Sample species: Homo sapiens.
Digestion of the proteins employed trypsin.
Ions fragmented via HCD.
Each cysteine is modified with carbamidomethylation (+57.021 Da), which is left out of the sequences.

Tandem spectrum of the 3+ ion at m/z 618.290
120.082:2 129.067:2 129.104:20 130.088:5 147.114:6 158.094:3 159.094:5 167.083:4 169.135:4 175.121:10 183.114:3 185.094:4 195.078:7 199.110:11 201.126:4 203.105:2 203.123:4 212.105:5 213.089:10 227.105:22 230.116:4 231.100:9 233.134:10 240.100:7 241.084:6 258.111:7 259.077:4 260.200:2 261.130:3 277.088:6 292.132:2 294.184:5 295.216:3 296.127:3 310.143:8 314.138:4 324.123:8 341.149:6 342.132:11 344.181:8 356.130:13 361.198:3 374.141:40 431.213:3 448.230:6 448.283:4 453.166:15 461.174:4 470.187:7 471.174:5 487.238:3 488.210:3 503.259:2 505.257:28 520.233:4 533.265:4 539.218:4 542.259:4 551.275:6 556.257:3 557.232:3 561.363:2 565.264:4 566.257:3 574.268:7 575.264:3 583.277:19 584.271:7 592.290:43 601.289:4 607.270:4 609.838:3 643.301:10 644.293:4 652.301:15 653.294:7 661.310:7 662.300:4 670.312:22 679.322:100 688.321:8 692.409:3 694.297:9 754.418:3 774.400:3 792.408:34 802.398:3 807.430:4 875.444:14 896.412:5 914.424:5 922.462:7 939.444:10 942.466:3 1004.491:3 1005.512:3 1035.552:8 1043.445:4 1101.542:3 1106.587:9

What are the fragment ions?
175.121 [y1], 361.198 [y2], 448.230 [y3], 505.257 [y4], 592.290 [y5], 679.322 [y6], 792.408 [y7], 939.444 [y8], 583.277 [y10++], 258.111 [b2], 601.289 [b5], 688.321 [b6], 914.424 [b8], 158.094 [y1-NH3], 431.213 [y3-NH3], 575.264 [y5-NH3], 661.310 [y6-H2O], 662.300 [y6-NH3], 774.400 [y7-H2O], 875.444 [y8-CH4SO], 1004.491 [y9-CH4SO], 1101.542 [y10-CH4SO], 551.275 [y10-CH4SO++], 240.100 [b2-H2O], 241.084 [b2-NH3], 341.149 [b3-H2O], 342.132 [b3-NH3], 471.174 [b4-NH3], 670.312 [b6-H2O], 896.412 [b8-H2O], 1043.445 [b9-H2O], 230.116 [a2], 167.083 [int. SP-H2O], 183.114 [int. LS-H2O], 185.094 [int. SP], 199.110 [int. PE-CO], 201.126 [int. LS], 203.105 [int. ET-CO], 213.089 [int. ET-H2O], 227.105 [int. PE], 231.100 [int. ET], 233.134 [int. M(ox)I-CO], 259.077 [int. EM(ox)-H2O], 261.130 [int. M(ox)I], 277.088 [int. EM(ox)], 296.127 [int. SPE-H2O], 314.138 [int. SPE], 356.130 [int. PEM(ox)-H2O], 374.141 [int. PEM(ox)], 461.174 [int. SPEM(ox)], 159.094 [imm. W]

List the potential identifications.
- QETELSPEM(ox)ISSGSWR, probability 0.99

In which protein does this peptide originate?
Phenylalanine--tRNA ligase alpha subunit (FARSA, Q9Y285), residues 188 to 203.

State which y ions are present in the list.
y1, y2, y3, y4, y5, y6, y7, y8 and y10.

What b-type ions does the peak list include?
b2, b5, b6 and b8.

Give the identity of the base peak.
The signal at m/z 679.322 is annotated y6: the last 6 residues (SSGSWR), charge 1+.